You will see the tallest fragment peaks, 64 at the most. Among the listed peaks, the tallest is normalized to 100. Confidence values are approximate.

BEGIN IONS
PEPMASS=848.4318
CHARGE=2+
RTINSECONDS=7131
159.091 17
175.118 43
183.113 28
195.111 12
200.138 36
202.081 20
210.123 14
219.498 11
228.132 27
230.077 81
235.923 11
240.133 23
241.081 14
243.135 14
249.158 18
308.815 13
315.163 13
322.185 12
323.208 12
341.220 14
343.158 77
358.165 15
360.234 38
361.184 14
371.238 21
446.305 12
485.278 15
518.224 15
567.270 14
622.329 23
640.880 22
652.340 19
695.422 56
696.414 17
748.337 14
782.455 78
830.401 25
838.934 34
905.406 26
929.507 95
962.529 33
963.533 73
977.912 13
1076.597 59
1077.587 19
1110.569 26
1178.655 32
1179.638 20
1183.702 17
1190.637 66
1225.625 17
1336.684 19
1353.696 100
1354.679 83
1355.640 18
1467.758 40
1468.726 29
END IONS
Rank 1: NDIYNFFSPLNPVR (90%)
Precursor mass error: +4.4 ppm | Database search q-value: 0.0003 | Measured neutral mass: 1694.849 Da | Cleavage: one end was not made by the enzyme | Stretches of unproven order: N1-D2, P9-L10, P12-V13
Peak annotations: 1353.696 -> y(11); 929.507 -> y(8); 230.077 -> b(2); 782.455 -> y(7); 343.158 -> b(3); 1190.637 -> y(10); 1076.597 -> y(9); 695.422 -> y(6); 175.118 -> y(1); 200.138 -> internal LN-28; 228.132 -> internal LN; 371.238 -> y(3); 202.081 -> a(2); 1336.684 -> y(11)-17; 485.278 -> y(4); 315.163 -> a(3)

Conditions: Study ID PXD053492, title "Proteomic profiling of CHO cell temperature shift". This one is from Cricetulus griseus. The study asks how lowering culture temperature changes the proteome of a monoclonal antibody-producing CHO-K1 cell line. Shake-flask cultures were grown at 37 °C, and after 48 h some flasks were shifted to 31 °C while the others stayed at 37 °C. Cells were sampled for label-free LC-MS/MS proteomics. Cells were lysed in RIPA buffer with sonication, then digested with trypsin by semi-automated SP3. Peptides were separated by nano C18 reversed-phase LC with a 150 min gradient and analysed by Orbitrap DDA (top 20 HCD) in positive mode. The sample: strain: CHO-K1 (monoclonal antibody producing); material: cells; medium: SFM-II; treatment: 37 °C (no shift). The digesting enzyme was trypsin. Instrument: Orbitrap Eclipse, HCD.